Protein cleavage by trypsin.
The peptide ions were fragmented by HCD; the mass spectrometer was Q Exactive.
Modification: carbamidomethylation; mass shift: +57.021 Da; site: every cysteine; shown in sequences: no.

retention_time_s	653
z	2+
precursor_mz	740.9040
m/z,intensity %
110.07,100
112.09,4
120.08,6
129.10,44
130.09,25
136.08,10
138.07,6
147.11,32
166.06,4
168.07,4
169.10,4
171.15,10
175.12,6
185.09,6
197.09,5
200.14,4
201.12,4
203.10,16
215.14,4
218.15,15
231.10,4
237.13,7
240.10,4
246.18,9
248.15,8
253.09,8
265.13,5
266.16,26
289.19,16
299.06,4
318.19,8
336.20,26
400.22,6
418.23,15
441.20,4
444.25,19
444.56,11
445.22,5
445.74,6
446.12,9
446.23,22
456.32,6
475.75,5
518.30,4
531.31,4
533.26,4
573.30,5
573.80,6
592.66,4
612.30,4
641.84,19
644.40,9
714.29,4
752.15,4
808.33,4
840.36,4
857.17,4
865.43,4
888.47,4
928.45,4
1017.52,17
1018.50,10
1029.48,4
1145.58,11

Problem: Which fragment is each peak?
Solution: y(1) +K 147.11 | y(2) +A 218.15 | y(3) +A 289.19 | y(4) +E 418.23 | y(5) +I 531.31 | y(6) +L 644.40 | y(8) +ED 888.47 | y(9) +E 1017.52 | y(10)^2 +K 573.30 | y(11)^2 +H 641.84 | b(3) +VVH 336.20 | b(8)^2 475.75 | y(1)-H2O 129.10 | y(1)-NH3 130.09 | y(2)-H2O 200.14 | y(2)-NH3 201.12 | y(4)-H2O 400.22 | b(3)-H2O 318.19 | a(2) 171.15 | int VH 237.13 | int HK 266.16 | immonium H 110.07 | y(10)^2 isotope 573.80

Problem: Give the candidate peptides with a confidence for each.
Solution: VVHKEEDLIEAAK 99%

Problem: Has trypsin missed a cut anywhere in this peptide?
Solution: Cleavage did not occur after K4; the total is 1.

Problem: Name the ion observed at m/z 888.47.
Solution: m/z 888.47 is due to y(8), that is, the last 8 residues (EDLIEAAK), charge 1+.

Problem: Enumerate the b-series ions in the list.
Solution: b3 and b8.